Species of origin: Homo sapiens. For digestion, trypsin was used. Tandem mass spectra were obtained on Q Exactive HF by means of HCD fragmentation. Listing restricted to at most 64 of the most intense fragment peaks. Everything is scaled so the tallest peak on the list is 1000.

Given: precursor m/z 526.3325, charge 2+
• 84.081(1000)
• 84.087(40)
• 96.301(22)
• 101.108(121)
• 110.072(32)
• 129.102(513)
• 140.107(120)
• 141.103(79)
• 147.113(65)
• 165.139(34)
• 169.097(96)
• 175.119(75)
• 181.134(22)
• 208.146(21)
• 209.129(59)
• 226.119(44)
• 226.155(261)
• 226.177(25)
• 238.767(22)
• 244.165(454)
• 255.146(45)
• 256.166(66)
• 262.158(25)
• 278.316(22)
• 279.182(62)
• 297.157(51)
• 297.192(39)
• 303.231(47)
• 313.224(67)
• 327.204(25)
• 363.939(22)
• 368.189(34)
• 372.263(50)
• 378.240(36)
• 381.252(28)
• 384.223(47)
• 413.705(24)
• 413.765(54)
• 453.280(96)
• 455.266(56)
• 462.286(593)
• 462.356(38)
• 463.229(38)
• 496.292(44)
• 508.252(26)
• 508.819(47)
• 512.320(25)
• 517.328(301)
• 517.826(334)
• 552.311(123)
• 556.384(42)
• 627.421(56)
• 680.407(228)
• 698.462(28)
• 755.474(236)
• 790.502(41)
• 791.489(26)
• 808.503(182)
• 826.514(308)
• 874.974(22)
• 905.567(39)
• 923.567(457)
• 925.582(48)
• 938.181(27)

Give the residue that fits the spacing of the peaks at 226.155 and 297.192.
The spacing of 71.037 matches alanine (A), whose residue mass is 71.037.

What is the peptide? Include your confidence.
KPAGAAK(prop)KPK
Conf.: probable

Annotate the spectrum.
147.113: y1, 244.165: y2, 372.263: y3, 556.384: y4, 627.421: y5, 698.462: y6, 755.474: y7, 378.240: y7 2+, 826.514: y8, 413.765: y8 2+, 923.567: y9, 462.286: y9 2+, 226.155: b2, 297.192: b3, 496.292: b6, 680.407: b7, 808.503: b8, 905.567: b9, 453.280: b9 2+, 129.102: y1-H2O, 208.146: b2-H2O, 209.129: b2-NH3, 279.182: b3-H2O, 790.502: b8-H2O, 791.489: b8-NH3, 101.108: a1, 517.328: p-H2O 2+, 517.826: p-NH3 2+, 141.103: int PA-CO, 169.097: int PA, 226.119: int PAG, 256.166: int AK(prop), 297.157: int PAGA, 313.224: int K(prop)K, 327.204: int AAK(prop), 384.223: int GAAK(prop), 552.311: int PAGAAK(prop), 84.081: imm(K-NH3)

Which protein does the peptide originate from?
Histone H1.4 (H1-4, P10412), residues 130 to 139; it is shared, with other genes numbering 1.

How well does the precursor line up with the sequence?
The calculated value is m/z 526.3348, and the resulting error is -4.3 ppm.

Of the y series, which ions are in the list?
y1, y2, y3, y4, y5, y6, y7, y8 and y9.

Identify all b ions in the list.
b2, b3, b6, b7, b8 and b9.